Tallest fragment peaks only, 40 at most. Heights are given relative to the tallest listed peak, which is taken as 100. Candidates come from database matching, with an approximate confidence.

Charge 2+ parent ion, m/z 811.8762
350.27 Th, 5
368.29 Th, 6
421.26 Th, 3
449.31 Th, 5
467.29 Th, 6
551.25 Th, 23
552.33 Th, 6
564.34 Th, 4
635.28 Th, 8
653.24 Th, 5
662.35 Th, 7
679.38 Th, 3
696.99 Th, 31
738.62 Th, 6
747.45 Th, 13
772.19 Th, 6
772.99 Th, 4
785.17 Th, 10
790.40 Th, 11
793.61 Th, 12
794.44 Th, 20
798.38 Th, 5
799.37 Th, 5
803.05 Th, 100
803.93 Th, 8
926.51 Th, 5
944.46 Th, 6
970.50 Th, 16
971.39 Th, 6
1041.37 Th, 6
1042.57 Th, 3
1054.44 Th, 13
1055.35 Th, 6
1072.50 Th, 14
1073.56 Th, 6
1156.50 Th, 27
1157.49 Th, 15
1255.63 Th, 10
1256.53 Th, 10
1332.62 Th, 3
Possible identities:
- ETHVDAYQQPYSGK | 0.99
PTMs: none; Formula: C71H103N19O25; Calculated monoisotopic mass: 1621.7372 Da; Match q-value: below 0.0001; Stretches of unproven order: Y7-Q8, P10-Y11, S12-K14
Marked peaks:
* 350.27 = b3-18
* 368.29 = b3
* 449.31 = b4-18
* 467.29 = b4
* 551.25 = y5
* 552.33 = y5 iso1
* 564.34 = b5-18
* 635.28 = b6-18
* 653.24 = b6
* 662.35 = y6-17
* 679.38 = y6
* 696.99 = y12^2
* 747.45 = y13^2
* 790.40 = y7-17
* 798.38 = b7-18
* 803.05 = precursor-18^2
* 926.51 = b8-18
* 944.46 = b8
* 970.50 = y8
* 971.39 = y8 iso1
* 1041.37 = y9
* 1042.57 = y9 iso1
* 1054.44 = b9-18
* 1072.50 = b9
* 1073.56 = b9 iso1
* 1156.50 = y10
* 1157.49 = y10 iso1
* 1255.63 = y11
* 1256.53 = y11 iso1
* 1332.62 = b11

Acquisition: Species in the dataset: Bathymodiolus thermophilus and Bathymodiolus azoricus. Conditions of this sample: material: gill tissue. Proteolytic enzyme: trypsin. Fragment masses are of low resolution, good to about 0.5 m/z.